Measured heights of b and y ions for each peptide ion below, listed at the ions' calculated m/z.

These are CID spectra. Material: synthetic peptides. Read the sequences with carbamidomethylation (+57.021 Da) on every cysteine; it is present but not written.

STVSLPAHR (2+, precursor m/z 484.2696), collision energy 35
175.119, 30 = y_1+
189.087, 11 = b_2+
240.638, 6 = y_4++
288.155, 10 = b_3+
297.180, 6 = y_5++
312.178, 12 = y_2+
340.696, 10 = y_6++
375.187, 15 = b_4+
383.215, 9 = y_3+
390.230, 80 = y_7++
397.214, 2 = b_8++
440.754, 11 = y_8++
480.268, 78 = y_4+
593.352, 35 = y_5+
680.384, 100 = y_6+
779.452, 22 = y_7+
793.420, 8 = b_8+

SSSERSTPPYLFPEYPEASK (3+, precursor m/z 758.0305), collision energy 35
460.722, 39 = y_8++
531.277, 5 = y_5+
534.256, 12 = y_9++
547.247, 5 = b_5+
590.798, 2 = y_10++
603.293, 33 = b_11++
676.828, 100 = b_12++
694.341, 6 = y_6+
720.856, 1 = y_12++
725.354, 5 = b_13++
735.327, 7 = b_7+
769.382, 13 = y_13++
789.875, 2 = b_14++
823.383, 5 = y_7+
871.407, 4 = b_15++
920.436, 66 = y_8+
984.455, 1 = b_17++
1019.973, 2 = b_18++
1063.489, 1 = b_19++
1067.504, 12 = y_9+
1092.496, 4 = b_10+
1093.026, 2 = y_19++
1180.589, 2 = y_10+
1205.580, 7 = b_11+
1352.648, 12 = b_12+

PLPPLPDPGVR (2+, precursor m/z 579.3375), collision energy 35
428.262, 12 = y_4+
474.269, 100 = y_9++
730.413, 6 = b_7+
850.478, 2 = y_8+
947.531, 3 = y_9+

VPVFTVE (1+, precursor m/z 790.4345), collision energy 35
247.129, 8 = y_2+
296.197, 10 = b_3+
348.177, 17 = y_3+
443.265, 25 = b_4+
495.245, 46 = y_4+
544.313, 71 = b_5+
594.313, 1 = y_5+
643.381, 100 = b_6+
691.366, 14 = y_6+

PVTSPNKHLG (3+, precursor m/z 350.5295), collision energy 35
189.123, 25 = y_2+
197.128, 23 = b_2+
227.642, 11 = y_4++
284.664, 7 = y_5++
298.176, 7 = b_3+
326.182, 32 = y_3+
333.190, 71 = y_6++
362.703, 2 = b_7++
376.706, 10 = y_7++
385.208, 12 = b_4+
427.230, 97 = y_8++
431.233, 54 = b_8++
454.277, 15 = y_4+
476.764, 100 = y_9++
482.261, 4 = b_5+
487.775, 12 = b_9++
568.320, 6 = y_5+
665.373, 12 = y_6+
724.399, 5 = b_7+
752.405, 2 = y_7+

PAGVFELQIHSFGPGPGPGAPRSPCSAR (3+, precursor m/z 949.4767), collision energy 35
325.187, 5 = b_4+
339.155, 1 = y_6++
465.732, 8 = y_8++
472.255, 4 = b_5+
501.251, 2 = y_9++
529.762, 2 = y_10++
578.288, 5 = y_11++
590.271, 4 = y_5+
601.298, 8 = b_6+
606.799, 4 = y_12++
655.325, 7 = y_13++
663.846, 2 = b_12++
677.304, 5 = y_6+
683.836, 4 = y_14++
692.356, 2 = b_13++
714.382, 9 = b_7+
732.362, 19 = y_15++
740.883, 2 = b_14++
760.873, 54 = y_16++
769.394, 2 = b_15++
817.920, 4 = b_16++
833.405, 9 = y_7+
834.407, 38 = y_17++
842.441, 16 = b_8+
846.431, 2 = b_17++
877.923, 37 = y_18++
923.468, 6 = b_19++
930.457, 11 = y_8+
955.525, 3 = b_9+
1001.495, 3 = y_9+
1002.995, 58 = y_20++
1007.513, 78 = b_21++
1058.516, 22 = y_10+
1067.024, 51 = y_21++
1092.584, 14 = b_10+
1123.566, 55 = y_22++
1129.079, 1 = b_23++
1155.569, 3 = y_11+
1179.616, 17 = b_11+
1188.087, 47 = y_23++
1212.590, 5 = y_12+
1257.621, 2 = b_25++
1261.621, 100 = y_24++
1309.643, 3 = y_13+
1326.684, 12 = b_12+
1336.656, 6 = b_27++
1339.667, 18 = y_26++
1366.664, 2 = y_14+
1375.185, 6 = y_27++
1383.706, 6 = b_13+
1463.717, 1 = y_15+
1537.780, 2 = b_15+

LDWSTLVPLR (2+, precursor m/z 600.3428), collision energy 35
175.119, 2 = y_1+
229.118, 2 = b_2+
385.256, 100 = y_3+
415.198, 8 = b_3+
484.324, 67 = y_4+
486.287, 18 = y_8++
502.230, 6 = b_4+
698.456, 29 = y_6+
716.361, 36 = b_6+
785.488, 17 = y_7+
815.430, 55 = b_7+
971.567, 6 = y_8+
1025.567, 2 = b_9+

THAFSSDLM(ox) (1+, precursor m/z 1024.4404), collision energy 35
310.151, 6 = b_3+
457.219, 11 = b_4+
481.196, 2 = y_4+
544.251, 7 = b_5+
568.228, 4 = y_5+
631.283, 7 = b_6+
715.297, 13 = y_6+
746.310, 43 = b_7+
786.334, 19 = y_7+
859.394, 100 = b_8+
923.393, 3 = y_8+

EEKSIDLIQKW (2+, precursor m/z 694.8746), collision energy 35
333.192, 50 = y_2+
461.251, 40 = y_3+
565.832, 90 = y_9++
574.335, 40 = y_4+
587.304, 10 = b_5+
592.830, 40 = b_10++
630.353, 80 = y_10++
687.419, 100 = y_5+
702.330, 10 = b_6+
802.446, 50 = y_6+
815.415, 10 = b_7+
915.530, 20 = y_7+
928.499, 40 = b_8+
1002.562, 70 = y_8+
1056.557, 50 = b_9+
1184.652, 30 = b_10+

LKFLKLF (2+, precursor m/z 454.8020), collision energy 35
166.086, 13 = y_1+
242.186, 29 = b_2+
260.678, 1 = y_4++
279.170, 5 = y_2+
372.263, 10 = b_6++
389.255, 17 = b_3+
398.260, 19 = y_6++
407.265, 8 = y_3+
502.339, 18 = b_4+
520.349, 12 = y_4+
630.434, 8 = b_5+
667.418, 100 = y_5+
743.518, 17 = b_6+
795.513, 4 = y_6+

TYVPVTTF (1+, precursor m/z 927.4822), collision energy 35
368.182, 3 = y_3+
461.239, 5 = b_4+
560.308, 11 = b_5+
564.303, 100 = y_5+
661.356, 14 = b_6+
663.371, 2 = y_6+
762.403, 21 = b_7+